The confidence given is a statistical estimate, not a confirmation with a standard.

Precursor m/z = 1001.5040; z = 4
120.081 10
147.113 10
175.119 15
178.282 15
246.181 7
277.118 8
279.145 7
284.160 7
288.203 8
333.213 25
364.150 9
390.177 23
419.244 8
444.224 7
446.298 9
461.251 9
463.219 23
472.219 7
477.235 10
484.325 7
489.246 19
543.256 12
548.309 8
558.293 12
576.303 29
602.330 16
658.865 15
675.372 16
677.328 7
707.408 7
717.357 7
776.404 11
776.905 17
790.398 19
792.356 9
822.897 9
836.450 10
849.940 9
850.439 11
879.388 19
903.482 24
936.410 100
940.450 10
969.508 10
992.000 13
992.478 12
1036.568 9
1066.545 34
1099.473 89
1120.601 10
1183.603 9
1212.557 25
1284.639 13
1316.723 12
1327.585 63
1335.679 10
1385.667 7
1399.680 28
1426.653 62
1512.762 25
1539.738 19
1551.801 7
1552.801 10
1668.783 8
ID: no peptide assigned

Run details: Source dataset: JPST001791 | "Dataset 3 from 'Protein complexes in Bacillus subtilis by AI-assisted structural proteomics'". Species of origin: Bacillus subtilis subsp. subtilis str. 168. In-cell crosslinking mass spectrometry with the cleavable crosslinker DSSO was used to map protein-protein interactions in Bacillus subtilis. For this dataset the soluble proteome of crosslinked cells was separated by protein size exclusion chromatography into pools, each digested, with crosslinked peptides enriched and fractionated by cation exchange and peptide size exclusion chromatography before LC-MS; results were used to validate AlphaFold-Multimer models. Recorded for this sample: strain: 168; material: cells, soluble proteome; treatment: in-cell crosslinking with DSSO; extract: crosslinked peptides enriched by cation exchange and size exclusion chromatography. Peptides were generated by digestion with trypsin. Spectra from Orbitrap Fusion Lumos.